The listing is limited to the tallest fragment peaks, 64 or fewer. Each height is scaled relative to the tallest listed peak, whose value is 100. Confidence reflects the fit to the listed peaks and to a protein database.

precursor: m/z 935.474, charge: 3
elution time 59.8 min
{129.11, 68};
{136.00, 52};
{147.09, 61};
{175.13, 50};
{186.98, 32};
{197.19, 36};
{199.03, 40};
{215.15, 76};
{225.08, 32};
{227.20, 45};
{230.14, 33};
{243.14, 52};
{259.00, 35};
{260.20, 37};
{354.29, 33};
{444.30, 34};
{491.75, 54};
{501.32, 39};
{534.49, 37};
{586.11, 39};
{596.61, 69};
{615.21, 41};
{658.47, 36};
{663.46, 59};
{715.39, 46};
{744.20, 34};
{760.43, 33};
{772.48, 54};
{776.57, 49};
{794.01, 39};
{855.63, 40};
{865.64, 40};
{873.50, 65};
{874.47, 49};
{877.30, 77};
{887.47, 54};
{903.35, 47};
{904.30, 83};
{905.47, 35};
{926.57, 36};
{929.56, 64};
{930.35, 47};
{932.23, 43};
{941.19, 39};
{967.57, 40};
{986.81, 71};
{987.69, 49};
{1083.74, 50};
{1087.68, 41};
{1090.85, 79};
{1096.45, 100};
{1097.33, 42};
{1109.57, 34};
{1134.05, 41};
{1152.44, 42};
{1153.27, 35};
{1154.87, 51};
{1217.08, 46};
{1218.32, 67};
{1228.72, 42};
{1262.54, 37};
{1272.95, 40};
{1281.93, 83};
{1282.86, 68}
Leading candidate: ELEEISERLEEAGGATSVQIEMNK[Methyl]K
P(correct): 85%
Other candidates: anything else (15%)
PTMs: methylation on K24; Formula: C117H198N32O45S; Explained intensity: 24%; Bonds covered: 11 of 24; Neutral mass: 2803.400 Da
Matched peaks: {"147.09": "y1", "534.49": "y4", "663.46": "y5", "776.57": "y6", "1090.85": "y9", "1262.54": "y11", "1096.45": "y20 2+", "1217.08": "y22 2+", "1281.93": "y23 2+", "243.14": "b2", "501.32": "b4", "1228.72": "b10", "215.15": "a2"}

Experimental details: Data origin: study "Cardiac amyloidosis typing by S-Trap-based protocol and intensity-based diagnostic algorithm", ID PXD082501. The sample was taken from Homo sapiens. The sample: material: endomyocardial biopsy, amyloid-rich microdissected area; clinical group: cardiac amyloidosis; extract: S-Trap tryptic digest. For digestion, trypsin was used. Fragmentation by HCD; spectra measured on Orbitrap Fusion. Expect fragment mass errors of up to 0.5 m/z.